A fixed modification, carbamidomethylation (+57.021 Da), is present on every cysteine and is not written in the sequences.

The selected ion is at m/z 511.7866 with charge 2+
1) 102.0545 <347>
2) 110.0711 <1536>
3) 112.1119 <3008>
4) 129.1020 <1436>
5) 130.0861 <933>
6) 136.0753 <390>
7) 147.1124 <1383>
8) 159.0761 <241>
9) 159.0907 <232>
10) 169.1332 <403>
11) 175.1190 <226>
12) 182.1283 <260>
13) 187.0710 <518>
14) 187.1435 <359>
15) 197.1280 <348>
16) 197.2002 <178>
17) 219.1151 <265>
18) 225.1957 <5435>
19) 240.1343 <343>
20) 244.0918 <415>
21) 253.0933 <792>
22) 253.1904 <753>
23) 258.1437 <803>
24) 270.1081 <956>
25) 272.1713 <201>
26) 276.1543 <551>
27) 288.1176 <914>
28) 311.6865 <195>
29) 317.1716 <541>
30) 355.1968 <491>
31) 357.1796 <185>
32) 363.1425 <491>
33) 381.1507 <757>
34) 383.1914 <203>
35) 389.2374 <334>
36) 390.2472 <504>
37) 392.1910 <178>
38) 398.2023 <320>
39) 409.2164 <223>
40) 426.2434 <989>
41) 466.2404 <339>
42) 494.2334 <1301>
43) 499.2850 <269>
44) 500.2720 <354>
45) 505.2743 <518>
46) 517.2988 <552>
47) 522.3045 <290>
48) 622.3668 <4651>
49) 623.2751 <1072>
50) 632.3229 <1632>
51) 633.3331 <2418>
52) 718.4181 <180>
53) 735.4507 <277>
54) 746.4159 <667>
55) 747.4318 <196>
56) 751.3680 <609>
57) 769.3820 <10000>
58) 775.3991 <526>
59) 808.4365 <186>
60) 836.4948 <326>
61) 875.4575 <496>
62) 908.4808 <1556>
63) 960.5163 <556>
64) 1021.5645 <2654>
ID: GETLPVPGPR (confidence 99%)
PTMs: none; Molecular formula: C45H75N13O14; Monoisotopic mass: 1021.5556 Da; Mass error: +2.9 ppm; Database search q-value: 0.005
Ion assignments: y1 175.1190, y2 272.1713, y4 426.2434, y6 622.3668, y6^2+ 311.6865, y7 735.4507, y8 836.4948, b2 187.0710, b3 288.1176, y4-NH3 409.2164, y7-NH3 718.4181, b3-H2O 270.1081, b4-H2O 383.1914, a2 159.0761, immonium E 102.0545

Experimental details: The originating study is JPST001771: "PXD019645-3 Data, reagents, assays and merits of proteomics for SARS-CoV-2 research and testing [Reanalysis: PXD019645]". The sample: material: cells. Protein cleavage by trypsin. The measurements were made on Orbitrap Fusion Lumos.